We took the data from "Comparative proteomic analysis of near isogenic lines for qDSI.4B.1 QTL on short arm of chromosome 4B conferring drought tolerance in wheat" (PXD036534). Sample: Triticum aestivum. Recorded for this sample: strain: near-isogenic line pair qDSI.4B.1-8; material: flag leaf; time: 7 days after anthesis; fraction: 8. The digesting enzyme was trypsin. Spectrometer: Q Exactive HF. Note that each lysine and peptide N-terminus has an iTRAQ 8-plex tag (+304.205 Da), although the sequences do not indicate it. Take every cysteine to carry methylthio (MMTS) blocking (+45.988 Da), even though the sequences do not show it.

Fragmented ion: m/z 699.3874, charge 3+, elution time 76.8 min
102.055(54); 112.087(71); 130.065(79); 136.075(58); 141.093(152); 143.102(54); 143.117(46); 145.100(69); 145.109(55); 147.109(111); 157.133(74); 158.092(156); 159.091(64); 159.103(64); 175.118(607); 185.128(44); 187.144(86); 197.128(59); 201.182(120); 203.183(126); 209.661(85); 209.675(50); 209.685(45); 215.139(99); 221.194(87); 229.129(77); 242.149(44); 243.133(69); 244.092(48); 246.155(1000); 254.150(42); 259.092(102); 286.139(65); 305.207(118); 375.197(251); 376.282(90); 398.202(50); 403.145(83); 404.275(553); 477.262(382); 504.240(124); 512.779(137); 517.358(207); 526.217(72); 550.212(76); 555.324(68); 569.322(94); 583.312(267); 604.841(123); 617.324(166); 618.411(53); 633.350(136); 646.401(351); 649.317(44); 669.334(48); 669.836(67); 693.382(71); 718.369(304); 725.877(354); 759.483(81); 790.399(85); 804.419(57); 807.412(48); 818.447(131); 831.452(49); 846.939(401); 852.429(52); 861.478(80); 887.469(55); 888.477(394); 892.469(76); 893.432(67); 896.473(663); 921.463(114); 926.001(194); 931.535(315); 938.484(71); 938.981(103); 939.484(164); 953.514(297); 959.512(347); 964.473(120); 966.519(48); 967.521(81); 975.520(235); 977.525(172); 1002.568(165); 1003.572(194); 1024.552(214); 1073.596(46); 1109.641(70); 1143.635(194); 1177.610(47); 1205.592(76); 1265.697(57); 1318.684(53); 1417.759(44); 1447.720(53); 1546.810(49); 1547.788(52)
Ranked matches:
#1 VLELGDAIAGLTLEEAR + a sodium ion in place of a proton (+21.982 Da) (site open), probability 90%
Measured neutral mass: 2095.140 Da
Peak labels: 102.055 (imm(E)), 112.087 (imm(R-NH3)), 157.133 (internal AI-CO), 158.092 (y1-NH3), 175.118 (y1), 185.128 (internal AI), 187.144 (internal LT-CO), 197.128 (internal LT-H2O), 215.139 (internal LT), 229.129 (y2-NH3), 242.149 (internal IAG), 243.133 (internal LE), 246.155 (y2), 259.092 (internal EE), 375.197 (y3), 376.282 (a1), 404.275 (b1), 504.240 (y4), 517.358 (b2), 617.324 (y5), 618.411 (a3), 646.401 (b3), 669.334 (y13++), 669.836 (y13++ iso1), 693.382 (p-H2O+++), 718.369 (y6), 725.877 (y14++), 759.483 (b4), 790.399 (y15++), 831.452 (y7), 846.939 (y16++), 888.477 (y8), 953.514 (b6), 959.512 (y9), 1024.552 (b7), 1143.635 (y11), 1265.697 (b10)